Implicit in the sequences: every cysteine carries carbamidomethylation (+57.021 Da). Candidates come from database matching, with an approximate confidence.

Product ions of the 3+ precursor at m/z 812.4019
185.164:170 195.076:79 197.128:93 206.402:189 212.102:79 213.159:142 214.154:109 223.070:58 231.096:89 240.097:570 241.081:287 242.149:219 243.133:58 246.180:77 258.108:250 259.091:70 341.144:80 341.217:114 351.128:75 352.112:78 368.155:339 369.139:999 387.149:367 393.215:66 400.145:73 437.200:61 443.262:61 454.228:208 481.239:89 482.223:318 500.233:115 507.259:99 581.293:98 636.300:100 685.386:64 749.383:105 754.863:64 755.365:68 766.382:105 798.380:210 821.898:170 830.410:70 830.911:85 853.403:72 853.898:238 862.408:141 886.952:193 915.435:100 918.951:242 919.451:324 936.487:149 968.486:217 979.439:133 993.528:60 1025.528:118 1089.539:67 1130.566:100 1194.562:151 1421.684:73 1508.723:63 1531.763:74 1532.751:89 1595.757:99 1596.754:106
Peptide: EQQ(deam)IVIQSSGGLSKDDIENM(ox)VK
Confidence: good, 95%
Lower-ranked matches: none found
Formula: C101H171N27O40S
Mass error: -2.4 ppm
Bonds covered: 15 of 21
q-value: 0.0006
Protein: Stress-70 protein, mitochondrial (Hspa9, P38647)
Protein positions: 542-563
Species: Mus musculus
Peak annotations:
m/z 369.14: b(3)-H2O
m/z 240.10: b(2)-H2O
m/z 387.15: b(3)
m/z 919.45: y(17)++ M+1
m/z 482.22: b(4)-H2O
m/z 241.08: b(2)-NH3
m/z 258.11: b(2)
m/z 918.95: y(17)++
m/z 853.90: y(16)-NH3++
m/z 242.15: internal-IQ
m/z 968.49: y(18)++
m/z 798.38: y(15)++
m/z 886.95: y(17)-CH4SO++
m/z 185.16: internal-IV-CO
m/z 1194.56: y(10)
m/z 936.49: y(18)-CH4SO++
m/z 213.16: internal-IV
m/z 862.41: y(16)++
m/z 979.44: y(8)
m/z 500.23: b(4)
m/z 341.22: internal-VIQ
m/z 214.15: internal-IQ-CO
m/z 1596.75: y(15) M+1
m/z 766.38: y(15)-CH4SO++
m/z 749.38: y(6)
m/z 636.30: y(5)
m/z 1130.57: y(10)-CH4SO
m/z 915.44: y(8)-CH4SO
m/z 1595.76: y(15)
m/z 507.26: y(4)
m/z 581.29: b(5)-H2O
m/z 830.91: y(16)-CH4SO++ M+1
m/z 246.18: y(2)
m/z 1531.76: y(15)-CH4SO
m/z 1421.68: y(13)
m/z 853.40: y(16)-H2O++
m/z 830.41: y(16)-CH4SO++
m/z 755.37: y(14)++ M+1
m/z 1089.54: y(20)++
m/z 393.22: y(3)
m/z 754.86: y(14)++
m/z 685.39: y(6)-CH4SO
m/z 1508.72: y(14)
m/z 443.26: y(4)-CH4SO
m/z 243.13: internal-Q(deam)I

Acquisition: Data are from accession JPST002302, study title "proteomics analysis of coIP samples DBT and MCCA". The sample originates from Mus musculus. Heart lysates in RIPA buffer immunoprecipitated with anti-DBT, anti-MCCA or IgG on protein G beads; tryptic peptides analysed label-free by nanoLC C18 on Q Exactive HF, positive ESI, data-dependent acquisition. The sample: treatment: anti-DBT antibody pull-down. Digestion enzyme: trypsin. The fragments were produced by HCD.